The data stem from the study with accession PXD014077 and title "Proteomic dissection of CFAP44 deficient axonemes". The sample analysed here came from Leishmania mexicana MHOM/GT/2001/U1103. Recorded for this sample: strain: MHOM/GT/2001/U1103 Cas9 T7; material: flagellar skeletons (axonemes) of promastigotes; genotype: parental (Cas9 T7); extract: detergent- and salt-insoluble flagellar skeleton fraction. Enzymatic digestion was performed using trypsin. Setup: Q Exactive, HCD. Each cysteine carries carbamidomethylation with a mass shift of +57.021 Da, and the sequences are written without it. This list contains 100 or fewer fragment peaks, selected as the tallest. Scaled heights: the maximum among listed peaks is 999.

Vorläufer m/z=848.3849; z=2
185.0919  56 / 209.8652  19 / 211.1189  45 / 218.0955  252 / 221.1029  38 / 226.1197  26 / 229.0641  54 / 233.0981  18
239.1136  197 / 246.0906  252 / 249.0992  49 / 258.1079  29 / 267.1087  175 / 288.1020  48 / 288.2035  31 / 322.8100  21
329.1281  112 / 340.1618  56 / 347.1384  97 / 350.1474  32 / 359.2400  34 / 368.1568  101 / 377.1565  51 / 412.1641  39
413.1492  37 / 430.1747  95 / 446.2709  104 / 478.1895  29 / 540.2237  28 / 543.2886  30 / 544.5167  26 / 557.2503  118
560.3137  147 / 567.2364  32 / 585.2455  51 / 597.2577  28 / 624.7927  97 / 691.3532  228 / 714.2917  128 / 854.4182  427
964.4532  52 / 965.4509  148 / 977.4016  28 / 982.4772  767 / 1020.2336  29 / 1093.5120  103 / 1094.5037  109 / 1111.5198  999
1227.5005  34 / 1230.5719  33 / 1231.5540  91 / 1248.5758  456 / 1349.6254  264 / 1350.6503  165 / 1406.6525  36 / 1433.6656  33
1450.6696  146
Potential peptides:
  NMTTHEQYMNSAIR [very strong]
Theoretical neutral mass: 1694.7505 Da; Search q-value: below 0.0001; Organism: Leishmania mexicana; Neutral mass: 1694.755 Da; Stretches of unproven order: N1-M2, I13-R14
Interpreted peaks: internal TH-CO = 211.1189, a2+ = 218.0955, internal TH-H2O = 221.1029, b2-NH3+ = 229.0641, internal TH = 239.1136, b2+ = 246.0906, internal HE-H2O = 249.0992, internal EQ = 258.1079, internal HE = 267.1087, y2+ = 288.2035, b3-H2O+ = 329.1281, internal TTH = 340.1618, b3+ = 347.1384, internal THE-H2O = 350.1474, y3+ = 359.2400, internal THE = 368.1568, b4-H2O+ = 430.1747, y4+ = 446.2709, y5-NH3+ = 543.2886, a5+ = 557.2503, y5+ = 560.3137, b5-H2O+ = 567.2364, b5+ = 585.2455, y10++ = 624.7927, y6+ = 691.3532, b6+ = 714.2917, y7+ = 854.4182, y8-NH3+ = 965.4509, y8+ = 982.4772, y9-H2O+ = 1093.5120, y9+ = 1111.5198, y10-H2O+ = 1230.5719, y10-NH3+ = 1231.5540, y10+ = 1248.5758, y11+ = 1349.6254, y12+ = 1450.6696